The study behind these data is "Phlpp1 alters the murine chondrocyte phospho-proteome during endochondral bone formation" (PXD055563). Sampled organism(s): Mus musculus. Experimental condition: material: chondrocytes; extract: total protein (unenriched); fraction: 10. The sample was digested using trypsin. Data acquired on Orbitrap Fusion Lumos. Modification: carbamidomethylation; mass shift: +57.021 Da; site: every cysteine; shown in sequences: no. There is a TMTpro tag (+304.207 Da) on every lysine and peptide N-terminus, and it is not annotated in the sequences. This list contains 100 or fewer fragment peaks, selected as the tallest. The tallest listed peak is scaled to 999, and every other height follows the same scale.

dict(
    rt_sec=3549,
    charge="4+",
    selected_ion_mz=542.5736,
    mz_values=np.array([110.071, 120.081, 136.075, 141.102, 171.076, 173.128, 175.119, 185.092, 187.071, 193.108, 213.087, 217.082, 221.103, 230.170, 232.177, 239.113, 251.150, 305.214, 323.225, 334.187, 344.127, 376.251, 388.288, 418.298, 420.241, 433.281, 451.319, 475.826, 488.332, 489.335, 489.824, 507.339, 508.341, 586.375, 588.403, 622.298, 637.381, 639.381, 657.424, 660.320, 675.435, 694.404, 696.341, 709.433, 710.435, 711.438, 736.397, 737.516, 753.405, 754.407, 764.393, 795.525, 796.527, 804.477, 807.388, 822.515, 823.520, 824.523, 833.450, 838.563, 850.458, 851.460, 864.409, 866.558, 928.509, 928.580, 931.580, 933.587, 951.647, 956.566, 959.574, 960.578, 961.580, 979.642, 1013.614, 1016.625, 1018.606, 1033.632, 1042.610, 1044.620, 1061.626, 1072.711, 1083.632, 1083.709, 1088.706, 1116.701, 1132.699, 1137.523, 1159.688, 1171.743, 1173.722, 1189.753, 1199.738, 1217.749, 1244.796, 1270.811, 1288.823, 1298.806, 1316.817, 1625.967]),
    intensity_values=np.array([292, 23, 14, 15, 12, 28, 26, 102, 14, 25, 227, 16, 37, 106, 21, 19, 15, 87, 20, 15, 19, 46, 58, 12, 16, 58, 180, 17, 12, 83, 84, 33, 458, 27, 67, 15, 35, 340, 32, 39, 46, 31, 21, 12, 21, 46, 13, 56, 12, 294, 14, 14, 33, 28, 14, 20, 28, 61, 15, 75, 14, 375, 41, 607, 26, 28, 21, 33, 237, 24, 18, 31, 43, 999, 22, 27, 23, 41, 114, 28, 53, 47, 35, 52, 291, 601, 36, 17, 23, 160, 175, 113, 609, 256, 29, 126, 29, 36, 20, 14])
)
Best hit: KEIHTVPDMGK
Conf.: confident
Competing matches: none
Chemical formula: C78[13C]21H166N18[15N]6O26S
Theoretical neutral mass: 2166.2652 Da
From protein: Serine/threonine-protein phosphatase 2A activator (Ptpa, P58389)
Protein's organism: Mus musculus
Stretches of unproven order: none
Interpreted peaks:
mz,ion
451.319,y1
508.341,y2
639.381,y3
754.407,y4
851.460,y5
737.516,b1
866.558,b2
979.642,b3
1116.701,b4
1217.749,b5
1316.817,b6
736.397,y4-H2O
833.450,y5-H2O
1199.738,b5-H2O
1298.806,b6-H2O
838.563,a2
951.647,a3
1088.706,a4
1189.753,a5
1288.823,a6
185.092,PD-CO internal
213.087,PD internal
221.103,HT-H2O internal
239.113,HT internal
251.150,IH internal
344.127,PDM internal
110.071,H immonium
305.214,intact tag